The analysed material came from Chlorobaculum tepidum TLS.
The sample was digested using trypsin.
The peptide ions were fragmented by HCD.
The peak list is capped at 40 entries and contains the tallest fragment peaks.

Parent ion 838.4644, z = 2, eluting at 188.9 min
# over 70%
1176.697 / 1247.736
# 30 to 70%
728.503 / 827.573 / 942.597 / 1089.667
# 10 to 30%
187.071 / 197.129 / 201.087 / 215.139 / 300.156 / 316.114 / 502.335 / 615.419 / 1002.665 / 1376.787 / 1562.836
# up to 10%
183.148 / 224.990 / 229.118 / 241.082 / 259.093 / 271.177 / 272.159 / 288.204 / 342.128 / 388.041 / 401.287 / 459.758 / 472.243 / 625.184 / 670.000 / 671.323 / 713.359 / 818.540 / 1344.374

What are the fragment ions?
288.20 = y2 +LR; 401.29 = y3 +L; 502.34 = y4 +T; 615.42 = y5 +L; 728.50 = y6 +I; 827.57 = y7 +V; 942.60 = y8 +D; 1089.67 = y9 +F; 1176.70 = y10 +S; 1247.74 = y11 +A; 1376.79 = y12 +E; 1562.84 = y14 +GE; 300.16 = b3 +IGE; 271.18 = y2-17; 272.16 = a3; 187.07 = internal GE; 197.13 = internal LT-18; 201.09 = internal EA; 215.14 = internal LT; 241.08 = internal EE-18; 259.09 = internal EE; 316.11 = internal GEE

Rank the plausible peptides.
IGEEASFDVILTLLR
Posterior probability: 0.99